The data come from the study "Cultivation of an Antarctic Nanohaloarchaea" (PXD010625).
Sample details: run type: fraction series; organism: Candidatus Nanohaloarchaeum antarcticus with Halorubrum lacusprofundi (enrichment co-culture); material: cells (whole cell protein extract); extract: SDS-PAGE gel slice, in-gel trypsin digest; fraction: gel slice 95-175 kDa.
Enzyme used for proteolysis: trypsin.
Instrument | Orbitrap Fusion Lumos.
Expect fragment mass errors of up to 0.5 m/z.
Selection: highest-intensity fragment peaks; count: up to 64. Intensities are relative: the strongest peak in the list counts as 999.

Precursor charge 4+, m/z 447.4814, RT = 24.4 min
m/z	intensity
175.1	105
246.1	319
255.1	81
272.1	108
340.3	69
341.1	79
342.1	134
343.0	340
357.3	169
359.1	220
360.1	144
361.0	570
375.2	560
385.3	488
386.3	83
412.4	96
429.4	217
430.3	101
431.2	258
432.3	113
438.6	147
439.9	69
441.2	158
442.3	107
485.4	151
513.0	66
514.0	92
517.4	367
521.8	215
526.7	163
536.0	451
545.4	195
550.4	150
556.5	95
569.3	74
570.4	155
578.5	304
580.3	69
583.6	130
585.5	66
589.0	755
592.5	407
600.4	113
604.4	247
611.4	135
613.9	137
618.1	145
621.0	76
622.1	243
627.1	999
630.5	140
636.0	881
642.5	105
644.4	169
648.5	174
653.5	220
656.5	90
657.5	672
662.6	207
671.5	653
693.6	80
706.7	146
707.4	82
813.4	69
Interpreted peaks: {"y1+ +R": 175.1, "y2+ +A": 246.1, "y3+ +E": 375.2, "y5+ +AA": 517.4, "y6+ +S": 604.4, "y10++": 545.4, "y11++ +S": 589.0, "y12++ +E": 653.5, "b2+ +DR": 272.1, "b3+ +L": 385.3, "b5+ +PE": 611.4, "b7+ +SD": 813.4, "b8++ +R": 485.4, "b9++ +T": 536.0, "b10++ +I": 592.5, "b11++ +S": 636.0, "b12++ +A": 671.5, "b2-NH3+": 255.1, "b11-H2O++": 627.1, "b12-H2O++": 662.6, "b3+ isotope": 386.3}
Best match: DRLPESDRTISAAEAR - firm, 99%
Modified residues: none
Elemental formula: C72H123N25O28
Theoretical neutral mass: 1785.8969 Da
Intensity explained: 52%
Bond coverage: 14 of 15